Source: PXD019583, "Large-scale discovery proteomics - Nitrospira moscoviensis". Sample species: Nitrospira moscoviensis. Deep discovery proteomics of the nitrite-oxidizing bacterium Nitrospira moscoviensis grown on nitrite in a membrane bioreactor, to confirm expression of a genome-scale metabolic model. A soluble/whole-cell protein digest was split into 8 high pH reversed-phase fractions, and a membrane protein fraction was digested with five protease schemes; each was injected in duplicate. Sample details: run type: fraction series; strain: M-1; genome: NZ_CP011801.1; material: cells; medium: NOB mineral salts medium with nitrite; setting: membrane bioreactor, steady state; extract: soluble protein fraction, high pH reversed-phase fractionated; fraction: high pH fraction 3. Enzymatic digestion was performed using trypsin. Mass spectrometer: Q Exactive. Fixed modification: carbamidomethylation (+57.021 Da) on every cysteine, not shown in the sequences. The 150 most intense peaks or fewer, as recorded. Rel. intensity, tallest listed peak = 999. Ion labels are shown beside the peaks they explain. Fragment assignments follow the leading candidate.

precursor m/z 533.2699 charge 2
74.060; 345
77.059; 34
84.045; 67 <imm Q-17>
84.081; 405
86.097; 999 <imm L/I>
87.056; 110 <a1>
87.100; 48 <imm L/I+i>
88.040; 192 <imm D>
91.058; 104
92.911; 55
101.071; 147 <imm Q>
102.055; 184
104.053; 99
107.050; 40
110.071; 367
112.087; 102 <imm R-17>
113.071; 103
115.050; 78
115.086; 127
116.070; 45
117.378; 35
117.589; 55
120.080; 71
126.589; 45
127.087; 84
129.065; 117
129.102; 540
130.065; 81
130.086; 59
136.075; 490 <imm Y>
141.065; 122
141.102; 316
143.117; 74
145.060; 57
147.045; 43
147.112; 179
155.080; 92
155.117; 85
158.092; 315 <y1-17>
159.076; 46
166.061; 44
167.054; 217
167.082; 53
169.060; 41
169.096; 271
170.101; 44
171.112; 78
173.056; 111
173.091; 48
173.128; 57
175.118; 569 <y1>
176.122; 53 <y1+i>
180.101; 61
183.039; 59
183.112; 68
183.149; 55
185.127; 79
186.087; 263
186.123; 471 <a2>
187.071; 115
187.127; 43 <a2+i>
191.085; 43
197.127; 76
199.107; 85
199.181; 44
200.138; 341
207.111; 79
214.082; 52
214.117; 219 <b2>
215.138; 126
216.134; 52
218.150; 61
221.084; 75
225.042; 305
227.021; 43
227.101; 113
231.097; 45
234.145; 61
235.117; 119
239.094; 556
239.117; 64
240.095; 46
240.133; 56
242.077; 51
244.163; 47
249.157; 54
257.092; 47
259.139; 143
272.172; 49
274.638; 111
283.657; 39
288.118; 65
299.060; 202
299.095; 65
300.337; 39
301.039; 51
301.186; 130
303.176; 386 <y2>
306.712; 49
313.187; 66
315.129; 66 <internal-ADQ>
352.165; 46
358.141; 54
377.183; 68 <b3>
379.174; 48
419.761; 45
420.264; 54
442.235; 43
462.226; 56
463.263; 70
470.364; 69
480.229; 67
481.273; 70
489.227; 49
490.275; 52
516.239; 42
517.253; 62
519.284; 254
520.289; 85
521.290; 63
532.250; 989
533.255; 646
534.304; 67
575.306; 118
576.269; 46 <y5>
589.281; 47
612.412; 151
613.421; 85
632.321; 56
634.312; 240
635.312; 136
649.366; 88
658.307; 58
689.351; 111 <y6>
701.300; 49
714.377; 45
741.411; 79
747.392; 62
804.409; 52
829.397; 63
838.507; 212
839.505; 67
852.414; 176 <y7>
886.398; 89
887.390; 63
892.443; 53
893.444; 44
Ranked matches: {"NVYLSADQR": "98%"}
Modified residues: none
Calculated monoisotopic mass: 1064.5251 Da
Error: +0.2 ppm
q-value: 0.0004
Protein's organism: Nitrospira moscoviensis
Neutral mass: 1064.525 Da
Residues whose order the peaks leave open: N1-V2, S5-D7